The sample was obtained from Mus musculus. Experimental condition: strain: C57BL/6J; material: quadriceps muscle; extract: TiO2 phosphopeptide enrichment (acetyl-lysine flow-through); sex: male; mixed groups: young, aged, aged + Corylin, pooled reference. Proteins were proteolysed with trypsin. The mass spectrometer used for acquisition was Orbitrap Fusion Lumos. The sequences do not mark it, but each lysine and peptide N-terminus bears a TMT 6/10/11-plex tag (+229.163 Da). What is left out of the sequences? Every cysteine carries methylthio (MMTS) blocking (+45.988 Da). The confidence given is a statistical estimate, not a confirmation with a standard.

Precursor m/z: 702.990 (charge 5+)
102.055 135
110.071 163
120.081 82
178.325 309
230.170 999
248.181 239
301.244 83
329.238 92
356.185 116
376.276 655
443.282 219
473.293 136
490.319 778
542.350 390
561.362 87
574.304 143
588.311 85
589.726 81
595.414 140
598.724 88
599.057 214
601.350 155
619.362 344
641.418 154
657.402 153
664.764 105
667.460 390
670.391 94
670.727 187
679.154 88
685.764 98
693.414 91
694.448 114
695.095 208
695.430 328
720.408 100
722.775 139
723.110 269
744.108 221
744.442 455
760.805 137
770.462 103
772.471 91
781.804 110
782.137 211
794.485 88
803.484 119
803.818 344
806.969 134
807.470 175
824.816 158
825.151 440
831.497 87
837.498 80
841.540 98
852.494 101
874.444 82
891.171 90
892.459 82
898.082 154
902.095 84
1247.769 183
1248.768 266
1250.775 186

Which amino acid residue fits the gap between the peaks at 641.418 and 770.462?
Gap 129.044: glutamate (E), residue mass 129.043.

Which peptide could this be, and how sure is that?
VNVVEQEKIDKLM[Oxidation]IEM[Oxidation]DGTENK (0.99)

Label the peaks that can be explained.
230.170 intact tag | 490.319 y2 | 376.276 y1 | 744.442 b13 3+ isotope | 825.151 b15 3+ isotope | 542.350 b3 | 619.362 y3 | 695.430 b12 3+ isotope | 744.108 b13 3+ | 443.282 b2 | 782.137 b14 3+ isotope | 695.095 b12 3+ | 807.470 b10 2+ isotope | 824.816 b15 3+ | 601.350 y3-H2O | 641.418 b4 | 657.402 b11 3+ | 473.293 y2-NH3 | 102.055 imm. E | 806.969 b10 2+ | 781.804 b14 3+ | 770.462 b5 | 720.408 y4 | 329.238 b1 | 301.244 a1 | 892.459 y6 | 874.444 y6-H2O

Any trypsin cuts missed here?
Yes, 2: after K8 and K11.